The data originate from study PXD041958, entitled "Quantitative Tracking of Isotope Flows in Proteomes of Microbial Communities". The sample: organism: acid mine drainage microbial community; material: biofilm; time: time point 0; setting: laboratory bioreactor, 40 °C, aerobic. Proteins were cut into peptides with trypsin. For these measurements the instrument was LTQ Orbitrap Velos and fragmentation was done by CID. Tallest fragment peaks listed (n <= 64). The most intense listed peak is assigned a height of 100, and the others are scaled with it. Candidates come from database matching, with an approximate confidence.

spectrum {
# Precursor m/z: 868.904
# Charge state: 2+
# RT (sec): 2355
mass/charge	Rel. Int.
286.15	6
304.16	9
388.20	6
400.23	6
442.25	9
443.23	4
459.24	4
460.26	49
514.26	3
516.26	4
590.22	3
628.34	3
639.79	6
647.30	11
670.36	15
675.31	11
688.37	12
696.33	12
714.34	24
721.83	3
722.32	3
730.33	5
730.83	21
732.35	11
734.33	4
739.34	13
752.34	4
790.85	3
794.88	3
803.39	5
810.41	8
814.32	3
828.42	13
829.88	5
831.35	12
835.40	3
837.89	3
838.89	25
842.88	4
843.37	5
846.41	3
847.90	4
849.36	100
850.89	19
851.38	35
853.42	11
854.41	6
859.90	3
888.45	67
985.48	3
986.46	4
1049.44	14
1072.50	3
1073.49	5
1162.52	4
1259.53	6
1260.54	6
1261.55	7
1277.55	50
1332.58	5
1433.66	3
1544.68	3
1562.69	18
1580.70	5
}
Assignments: 286.15: y2-H2O, 304.16: y2, 388.20: b3, 442.25: y3-H2O, 443.23: y3-NH3, 459.24: b4, 460.26: y3, 514.26: EIDR internal, 516.26: b5, 639.79: y11++, 647.30: b6, 670.36: y5-H2O, 675.31: y12++, 688.37: y5, 730.33: y13-H2O++, 730.83: y13-NH3++, 734.33: b7, 739.34: y13++, 794.88: y14-NH3++, 803.39: y14++, 831.35: b8-H2O, 849.36: b8, 859.90: parent-H2O++, 888.45: y7, 985.48: y8-H2O, 986.46: y8-NH3, 1049.44: b10, 1072.50: y9-H2O, 1073.49: y9-NH3, 1162.52: b11, 1259.53: b12-H2O, 1260.54: b12-H2O 13C, 1261.55: y11-NH3, 1277.55: b12, 1332.58: y12-NH3, 1433.66: b13, 1544.68: b14-H2O, 1562.69: b14
Sequence: MKQAGMSDAEIDRER
Chance of being right: 99%
Modifications: none | Chemical formula: C68H117N23O26S2 | Backbone bonds with an ion: 13 of 14 | Stretches of unproven order: A9-E10